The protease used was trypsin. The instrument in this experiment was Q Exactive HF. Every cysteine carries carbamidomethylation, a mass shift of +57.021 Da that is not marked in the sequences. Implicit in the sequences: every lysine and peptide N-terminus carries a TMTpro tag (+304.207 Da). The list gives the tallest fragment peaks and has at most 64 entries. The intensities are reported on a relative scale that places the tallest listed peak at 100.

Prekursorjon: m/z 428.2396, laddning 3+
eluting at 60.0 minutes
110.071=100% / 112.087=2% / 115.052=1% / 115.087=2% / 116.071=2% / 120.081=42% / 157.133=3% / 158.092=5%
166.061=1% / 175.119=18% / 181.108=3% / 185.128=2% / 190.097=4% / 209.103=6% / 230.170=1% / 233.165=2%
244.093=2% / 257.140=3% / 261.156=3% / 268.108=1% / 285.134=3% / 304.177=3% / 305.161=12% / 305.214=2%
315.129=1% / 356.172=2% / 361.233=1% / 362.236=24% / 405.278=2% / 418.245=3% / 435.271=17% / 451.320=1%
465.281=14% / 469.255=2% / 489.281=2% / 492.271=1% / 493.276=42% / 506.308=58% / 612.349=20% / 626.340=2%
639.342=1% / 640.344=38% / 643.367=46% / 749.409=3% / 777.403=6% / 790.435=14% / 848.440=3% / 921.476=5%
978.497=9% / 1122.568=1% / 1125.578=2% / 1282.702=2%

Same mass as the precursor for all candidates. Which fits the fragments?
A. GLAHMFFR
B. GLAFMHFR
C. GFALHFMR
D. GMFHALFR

GMFHALFR, listed as D.

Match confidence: secure
Interpreted peaks: {"immonium H": 110.071, "immonium R-NH3": 112.087, "immonium F": 120.081, "int AL-CO": 157.133, "y1-NH3": 158.092, "y1": 175.119, "int HA-CO": 181.108, "int AL": 185.128, "int HA": 209.103, "int FH-CO": 257.140, "int FH": 285.134, "y2-H2O": 304.177, "y2-NH3": 305.161, "whole tag": 305.214, "int FHA": 356.172, "b1": 362.236, "y3-NH3": 418.245, "y3": 435.271, "a2": 465.281, "int FHAL": 469.255, "y4-NH3": 489.281, "b2": 493.276, "y4": 506.308, "a3": 612.349, "y5-NH3": 626.340, "b3": 640.344, "y5": 643.367, "a4": 749.409, "b4": 777.403, "y6": 790.435, "b5": 848.440, "y7": 921.476, "prec": 1282.702}